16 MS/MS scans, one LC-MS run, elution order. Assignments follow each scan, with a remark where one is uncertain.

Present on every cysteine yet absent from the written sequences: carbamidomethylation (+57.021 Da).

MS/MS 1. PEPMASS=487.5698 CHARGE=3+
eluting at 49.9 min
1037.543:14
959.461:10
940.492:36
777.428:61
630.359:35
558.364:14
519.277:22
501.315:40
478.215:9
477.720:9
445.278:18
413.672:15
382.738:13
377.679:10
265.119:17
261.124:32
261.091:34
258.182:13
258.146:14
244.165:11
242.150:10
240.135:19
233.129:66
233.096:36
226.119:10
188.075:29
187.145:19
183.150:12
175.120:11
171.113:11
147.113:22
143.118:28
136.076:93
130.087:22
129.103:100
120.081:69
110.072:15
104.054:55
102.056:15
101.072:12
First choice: MEYPYFESR[Methyl]PK
Conf.: 0.85
Close rivals: nothing close
Assignments: immonium E (102.056) | immonium M (104.054) | immonium F (120.081) | y1-H2O (129.103) | y1-NH3 (130.087) | immonium Y (136.076) | y1 (147.113) | a2 (233.096) | internal YP-CO (233.129) | y2 (244.165) | b2 (261.091) | internal YP (261.124) | y4 (501.315) | y8++ (519.277) | y5 (630.359) | y6 (777.428) | y7 (940.492) | y8 (1037.543)

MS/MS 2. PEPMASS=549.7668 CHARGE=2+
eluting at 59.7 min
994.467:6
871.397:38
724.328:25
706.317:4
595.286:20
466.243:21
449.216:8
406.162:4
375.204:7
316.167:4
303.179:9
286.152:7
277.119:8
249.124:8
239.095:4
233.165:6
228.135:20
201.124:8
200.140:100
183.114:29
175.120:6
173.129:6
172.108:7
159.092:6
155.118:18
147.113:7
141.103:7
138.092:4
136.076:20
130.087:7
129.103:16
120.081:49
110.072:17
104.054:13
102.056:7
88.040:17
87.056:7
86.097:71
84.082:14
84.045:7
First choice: NLFEEYGGR[Methyl]
Conf.: 0.75
Close rivals: nothing close
Assignments: immonium E-H2O (84.045) | immonium L/I (86.097) | a1 (87.056) | immonium E (102.056) | immonium F (120.081) | immonium Y (136.076) | y1-NH3 (172.108) | a2 (200.140) | b2 (228.135) | internal FE-CO (249.124) | internal FE (277.119) | y3-NH3 (286.152) | y3 (303.179) | b3 (375.204) | internal FEE (406.162) | y4-NH3 (449.216) | y4 (466.243) | y5 (595.286) | y6-H2O (706.317) | y6 (724.328) | y7 (871.397)

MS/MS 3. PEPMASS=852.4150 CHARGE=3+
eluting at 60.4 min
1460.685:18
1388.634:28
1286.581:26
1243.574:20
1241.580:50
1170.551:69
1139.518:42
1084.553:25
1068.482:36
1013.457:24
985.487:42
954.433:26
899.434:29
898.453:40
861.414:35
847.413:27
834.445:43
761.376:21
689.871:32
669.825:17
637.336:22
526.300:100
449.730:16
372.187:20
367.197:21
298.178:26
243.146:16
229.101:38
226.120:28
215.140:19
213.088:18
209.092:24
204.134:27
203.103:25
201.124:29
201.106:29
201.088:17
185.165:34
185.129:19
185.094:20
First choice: IDYSRPEPPDAPMVSPM[Oxidation]QPGPQK at M+2
Conf.: 0.85
Close rivals: nothing close
Assignments: a2 (201.124) | y8++ (449.730) | y5 (526.300) | y6-NH3 (637.336) | b12++ (669.825) | b7 (861.414) | y8 (898.453) | y9 (985.487) | y10 (1084.553) | b10 (1170.551) | b11 (1241.580)

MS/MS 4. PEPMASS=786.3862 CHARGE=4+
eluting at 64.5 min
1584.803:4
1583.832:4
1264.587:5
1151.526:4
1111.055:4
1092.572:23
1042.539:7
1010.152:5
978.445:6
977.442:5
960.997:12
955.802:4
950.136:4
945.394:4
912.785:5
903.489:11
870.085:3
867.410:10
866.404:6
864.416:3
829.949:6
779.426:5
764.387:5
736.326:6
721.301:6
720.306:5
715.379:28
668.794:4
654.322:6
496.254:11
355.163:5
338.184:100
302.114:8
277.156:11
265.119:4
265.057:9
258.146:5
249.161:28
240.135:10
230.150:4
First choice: IYEKEEEHYDFTKPLVEVRPGEDYR at M+1
Conf.: 0.99
Close rivals: nothing close
Assignments: internal TK (230.150) | internal EK-H2O (240.135) | a2 (249.161) | internal EK (258.146) | b2 (277.156) | y2 (338.184) | y8++ (496.254) | b10++ (668.794) | y12++ (715.379) | y6 (736.326) | y13++ (779.426) | y14++ (829.949) | y21+++ (870.085) | y15++ (903.489) | y22+++ (912.785) | y23+++ (955.802) | y16++ (960.997) | y24+++ (1010.152) | y17++ (1042.539) | y18++ (1111.055)

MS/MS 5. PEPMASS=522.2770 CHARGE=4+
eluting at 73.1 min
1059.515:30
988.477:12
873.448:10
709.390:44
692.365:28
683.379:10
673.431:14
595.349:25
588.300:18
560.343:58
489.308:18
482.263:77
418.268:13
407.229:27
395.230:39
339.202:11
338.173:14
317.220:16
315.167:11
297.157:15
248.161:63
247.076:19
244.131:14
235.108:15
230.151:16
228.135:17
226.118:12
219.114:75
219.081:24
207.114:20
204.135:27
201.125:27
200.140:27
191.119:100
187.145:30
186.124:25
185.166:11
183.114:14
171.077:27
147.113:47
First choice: FAADKLKEMDAGVNLSFTK at M+1
Conf.: 0.90
Close rivals: nothing close
Assignments: y1 (147.113) | internal LS-H2O (183.114) | a2 (191.119) | internal NL-CO (200.140) | internal LS (201.125) | internal SF-CO (207.114) | internal MD-CO (219.081) | b2 (219.114) | internal NL (228.135) | y2-H2O (230.151) | internal SF (235.108) | internal DK (244.131) | internal MD (247.076) | y2 (248.161) | b6-NH3++ (315.167) | y3 (395.230) | y4 (482.263) | y5 (595.349) | y6-NH3 (692.365) | y6 (709.390)

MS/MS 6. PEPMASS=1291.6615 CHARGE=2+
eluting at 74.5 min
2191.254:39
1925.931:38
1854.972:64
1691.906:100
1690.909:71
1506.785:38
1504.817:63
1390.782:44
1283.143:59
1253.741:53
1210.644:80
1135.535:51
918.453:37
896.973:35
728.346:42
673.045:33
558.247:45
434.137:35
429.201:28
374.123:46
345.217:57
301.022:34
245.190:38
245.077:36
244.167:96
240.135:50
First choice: ALDEEVAYWNHSERPLIVNTPK at M+1
Conf.: 0.85
Close rivals: nothing close
Assignments: y2 (244.167) | y3 (345.217) | internal DEE (374.123) | b4 (429.201) | b5 (558.247) | b7 (728.346) | y11 (1253.741) | y12 (1390.782) | y13 (1504.817) | y14 (1690.909) | y14 M+1 (1691.906)

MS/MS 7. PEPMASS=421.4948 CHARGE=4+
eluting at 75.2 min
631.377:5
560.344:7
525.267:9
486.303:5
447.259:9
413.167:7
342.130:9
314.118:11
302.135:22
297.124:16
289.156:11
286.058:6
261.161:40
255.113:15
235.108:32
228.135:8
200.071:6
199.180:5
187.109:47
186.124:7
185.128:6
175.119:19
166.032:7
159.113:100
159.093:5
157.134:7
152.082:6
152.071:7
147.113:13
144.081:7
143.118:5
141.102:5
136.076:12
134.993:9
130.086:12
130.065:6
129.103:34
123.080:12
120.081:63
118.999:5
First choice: GKPDEALVQLALAQTK at M+1
Conf.: 0.80
Close rivals: nothing close
Assignments: y1-H2O (129.103) | y1-NH3 (130.086) | y1 (147.113) | b2 (186.124) | y4 (447.259) | y9++ (486.303) | y5 (560.344) | y6 (631.377)

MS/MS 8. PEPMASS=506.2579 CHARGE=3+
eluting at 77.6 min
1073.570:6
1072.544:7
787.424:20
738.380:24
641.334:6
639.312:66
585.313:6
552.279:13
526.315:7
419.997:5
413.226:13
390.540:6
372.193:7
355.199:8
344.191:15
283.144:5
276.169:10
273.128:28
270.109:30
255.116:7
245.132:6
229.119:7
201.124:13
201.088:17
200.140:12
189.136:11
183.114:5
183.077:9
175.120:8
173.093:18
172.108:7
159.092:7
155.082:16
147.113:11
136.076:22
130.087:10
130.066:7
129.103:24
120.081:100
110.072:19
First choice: EAFPGDIFNLHSR[Methyl]
Conf.: 0.80
Close rivals: EAFPGDIFNIHSR[Methyl], 0.05
Assignments, assuming the first: immonium H (110.072) | immonium F (120.081) | y1-NH3 (172.108) | a2 (173.093) | b2-H2O (183.077) | y1 (189.136) | b2 (201.088) | internal PGD (270.109) | y2 (276.169) | y10+++ (390.540) | y3 (413.226) | y4 (526.315) | y10++ (585.313) | y6 (787.424) | y9 (1072.544)

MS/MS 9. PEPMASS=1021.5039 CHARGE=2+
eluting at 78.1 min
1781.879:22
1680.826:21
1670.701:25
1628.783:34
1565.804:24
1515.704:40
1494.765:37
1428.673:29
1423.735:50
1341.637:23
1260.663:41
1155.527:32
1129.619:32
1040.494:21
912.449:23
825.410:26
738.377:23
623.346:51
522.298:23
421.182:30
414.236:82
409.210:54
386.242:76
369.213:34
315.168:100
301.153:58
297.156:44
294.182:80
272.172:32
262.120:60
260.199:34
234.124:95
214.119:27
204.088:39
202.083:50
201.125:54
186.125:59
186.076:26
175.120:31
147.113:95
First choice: LSNVLSSSVDQSSN[Deamidated]TIDFK
Conf.: 0.99
Close rivals: nothing close
Assignments: y1 (147.113) | internal NV-CO (186.125) | b2 (201.125) | internal SN (202.083) | internal NV (214.119) | y2 (294.182) | b3-H2O (297.156) | internal SNV (301.153) | b3 (315.168) | a4 (386.242) | y3 (409.210) | b4 (414.236) | y4 (522.298) | y5 (623.346) | y6 (738.377) | y7 (825.410) | y8 (912.449) | y9 (1040.494) | y10 (1155.527) | y12 (1341.637) | y13 (1428.673) | y14 (1515.704) | y15 (1628.783)

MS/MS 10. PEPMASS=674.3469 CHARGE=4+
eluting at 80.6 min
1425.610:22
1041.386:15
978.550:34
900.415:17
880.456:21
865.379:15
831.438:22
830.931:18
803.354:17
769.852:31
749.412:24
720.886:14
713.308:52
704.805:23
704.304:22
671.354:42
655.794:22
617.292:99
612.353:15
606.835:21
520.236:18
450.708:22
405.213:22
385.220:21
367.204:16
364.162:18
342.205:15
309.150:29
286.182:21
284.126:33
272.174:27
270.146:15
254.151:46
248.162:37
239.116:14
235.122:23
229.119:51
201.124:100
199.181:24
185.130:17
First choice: VTAILAGTTVDLLN[Deamidated]GDEEMHNIHTK at M+1
Conf.: 0.90
Close rivals: nothing close
Assignments: internal AI (185.130) | b2 (201.124) | internal DL (229.119) | internal HT (239.116) | y2 (248.162) | b3-H2O (254.151) | internal DLL (342.205) | y3-H2O (367.204) | y3 (385.220) | y5 (612.353) | y11++ (655.794) | y12-H2O++ (704.304) | y12-NH3++ (704.805) | y12++ (713.308) | y6 (749.412) | y13++ (769.852) | y7 (880.456) | y12 (1425.610)

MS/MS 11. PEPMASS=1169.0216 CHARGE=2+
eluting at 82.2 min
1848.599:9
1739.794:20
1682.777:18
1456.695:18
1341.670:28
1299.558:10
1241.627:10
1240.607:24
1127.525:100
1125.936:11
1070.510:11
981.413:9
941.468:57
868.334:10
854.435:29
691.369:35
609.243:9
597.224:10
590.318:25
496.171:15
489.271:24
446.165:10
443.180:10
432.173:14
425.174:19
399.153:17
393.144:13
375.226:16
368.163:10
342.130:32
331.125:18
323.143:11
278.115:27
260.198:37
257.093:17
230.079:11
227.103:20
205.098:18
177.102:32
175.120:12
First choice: GFYNN[Deamidated]GPEDTIGESYTTNDLK at M+1
Conf.: 0.75
Close rivals: GFYN[Deamidated]NGPEDTIGESYTTNDLK at M+1, 0.10
Assignments, assuming the first: a2 (177.102) | b2 (205.098) | internal PE (227.103) | internal NN[Deamidated] (230.079) | y2 (260.198) | internal YN (278.115) | internal TND (331.125) | internal PED (342.130) | b3 (368.163) | y3 (375.226) | internal YNN[Deamidated] (393.144) | internal N[Deamidated]GPE (399.153) | internal TTND (432.173) | internal PEDT (443.180) | y4 (489.271) | y5 (590.318) | b5 (597.224) | y6 (691.369) | y7 (854.435) | y8 (941.468) | y9 (1070.510) | y10 (1127.525) | y11 (1240.607) | y12 (1341.670) | y13 (1456.695) | y15 (1682.777) | y16 (1739.794)

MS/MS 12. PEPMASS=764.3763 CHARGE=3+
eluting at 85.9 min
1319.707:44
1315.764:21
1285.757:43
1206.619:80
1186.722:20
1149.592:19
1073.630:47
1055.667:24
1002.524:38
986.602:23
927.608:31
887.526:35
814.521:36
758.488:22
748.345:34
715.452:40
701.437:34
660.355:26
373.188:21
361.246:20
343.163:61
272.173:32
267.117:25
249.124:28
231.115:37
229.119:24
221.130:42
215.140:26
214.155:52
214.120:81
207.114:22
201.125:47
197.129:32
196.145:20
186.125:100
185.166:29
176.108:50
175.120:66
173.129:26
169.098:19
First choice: FTMYNDTVIGFGEDGKE[Methyl]VVR
Conf.: 0.25
Close rivals: FTMYNDTVIGFGEDGK[Methyl]EVVR, 0.10
Assignments, assuming the first: y1 (175.120) | a2 (221.130) | b2-H2O (231.115) | b2 (249.124) | y12++ (660.355) | y6 (701.437) | y9 (1002.524) | y10 (1149.592) | y11 (1206.619) | y12 (1319.707)

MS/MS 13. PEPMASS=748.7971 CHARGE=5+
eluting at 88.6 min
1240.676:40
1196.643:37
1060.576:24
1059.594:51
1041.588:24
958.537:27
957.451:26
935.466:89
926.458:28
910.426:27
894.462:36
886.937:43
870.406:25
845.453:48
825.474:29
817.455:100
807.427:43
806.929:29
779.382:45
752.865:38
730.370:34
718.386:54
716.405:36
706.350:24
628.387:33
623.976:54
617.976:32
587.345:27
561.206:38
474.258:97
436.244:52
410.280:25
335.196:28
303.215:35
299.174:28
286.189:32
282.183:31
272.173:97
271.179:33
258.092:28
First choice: EKPVAGPYDAIVKPIAFAPCTSDIHTIEGAIGDRK at M+3
Conf.: 0.90
Close rivals: nothing close
Assignments: internal PIA (282.183) | y2-NH3 (286.189) | internal GAIG (299.174) | y2 (303.215) | internal KPIA (410.280) | y17+++ (623.976) | y7 (716.405) | y15++ (806.929) | y15++ M+1 (807.427) | b16++ (825.474) | y8 (845.453) | y16++ (886.937) | y17-H2O++ (926.458) | y17++ (935.466) | y9 (958.537) | y10-H2O (1041.588) | y10 (1059.594) | y11 (1196.643) | b12 (1240.676)

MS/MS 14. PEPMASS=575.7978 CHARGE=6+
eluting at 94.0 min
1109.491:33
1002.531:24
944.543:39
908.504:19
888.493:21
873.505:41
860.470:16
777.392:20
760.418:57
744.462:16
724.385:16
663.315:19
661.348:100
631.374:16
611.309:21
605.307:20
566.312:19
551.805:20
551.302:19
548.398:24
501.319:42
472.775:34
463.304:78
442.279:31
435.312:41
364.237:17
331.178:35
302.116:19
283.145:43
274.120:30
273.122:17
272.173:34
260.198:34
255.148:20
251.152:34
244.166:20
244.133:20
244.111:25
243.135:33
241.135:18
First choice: GTNFKDPEYGWVYATPHLGEAAVALVCTKPR at M+2
Conf.: 0.90
Close rivals: nothing close
Assignments: y2-NH3 (255.148) | y2 (272.173) | b3 (273.122) | y5++ (331.178) | y8++ (472.775) | y4 (501.319) | internal PHLGEA (605.307) | y5 (661.348) | b6 (663.315) | y6 (760.418) | y7 (873.505) | y8 (944.543) | b10 (1109.491)

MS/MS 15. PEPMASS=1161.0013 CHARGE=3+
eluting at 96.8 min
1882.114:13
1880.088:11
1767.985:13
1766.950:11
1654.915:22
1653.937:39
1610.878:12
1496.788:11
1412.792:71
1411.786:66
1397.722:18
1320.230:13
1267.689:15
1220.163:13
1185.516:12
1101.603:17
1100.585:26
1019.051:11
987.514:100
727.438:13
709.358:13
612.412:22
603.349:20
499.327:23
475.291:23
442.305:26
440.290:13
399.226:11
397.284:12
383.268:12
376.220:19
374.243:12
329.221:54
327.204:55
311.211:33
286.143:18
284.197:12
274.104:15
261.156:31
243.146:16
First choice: SKIIGIDLGTSNSAAAVLIGGKPTIIPSAEGATIGGK at M+3
Conf.: 0.80
Close rivals: SKIIGIDLGTSN[Deamidated]SAAAVLIGGKPTIIPSAEGATIGGK at M+2, 0.10
Assignments, assuming the first: y3-H2O (243.146) | y3 (261.156) | internal IIG (284.197) | internal GID (286.143) | b3-H2O (311.211) | internal KPT (327.204) | b3 (329.221) | y4 (374.243) | internal VLIG (383.268) | internal IIGI (397.284) | internal IGID (399.226) | internal KPTI (440.290) | b4 (442.305) | y5 (475.291) | b5 (499.327) | y7 (603.349) | b6 (612.412) | b7 (727.438) | y11 (987.514) | y15 (1411.786) | y15 M+1 (1412.792) | y18 (1653.937) | y20 (1880.088)

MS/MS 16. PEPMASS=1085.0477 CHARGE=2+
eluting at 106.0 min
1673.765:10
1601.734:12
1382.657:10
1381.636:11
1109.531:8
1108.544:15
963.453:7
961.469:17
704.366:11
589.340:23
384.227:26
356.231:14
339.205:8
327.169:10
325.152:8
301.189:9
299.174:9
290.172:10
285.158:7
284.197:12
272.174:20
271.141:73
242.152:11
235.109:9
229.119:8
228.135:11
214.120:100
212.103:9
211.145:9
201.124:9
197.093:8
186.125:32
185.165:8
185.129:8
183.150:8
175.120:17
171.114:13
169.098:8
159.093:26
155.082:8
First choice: NVGILAGYSWFGAEDWIE[Methyl]K
Conf.: 0.85
Close rivals: nothing close
Assignments: immonium W (159.093) | internal GI (171.114) | internal LA (185.129) | a2 (186.125) | b2-NH3 (197.093) | b2 (214.120) | internal LAG (242.152) | b3 (271.141) | internal GIL (284.197) | y2 (290.172) | a4 (356.231) | b4 (384.227) | y4 (589.340) | y5 (704.366) | y8 (961.469) | y9 (1108.544) | y11 (1381.636) | y13 (1601.734)

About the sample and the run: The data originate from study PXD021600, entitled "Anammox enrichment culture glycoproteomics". Organisms in this study: Candidatus Kuenenia stuttgartensis and Candidatus Brocadia sapporoensis. The study characterises the surface-layer protein glycosylation of anammox bacteria, mainly Ca. Kuenenia stuttgartiensis, using a new untargeted glycoproteomics approach that bins glycan masses from high-resolution shotgun proteomics data. Enrichment culture biomass and a gel-isolated putative surface-layer protein of Ca. Brocadia sapporoensis were analysed. Bead-beating lysis, TCA precipitation, reduction/alkylation, trypsin digestion, HLB desalting, optional ZIC glycopeptide enrichment or in-gel digestion; nanoLC C18 on Q Exactive Plus, DDA top10 (MS2 17K or 140K resolution). Conditions of this sample: material: enrichment culture biomass. Protease used: trypsin. Method used for fragmentation: HCD.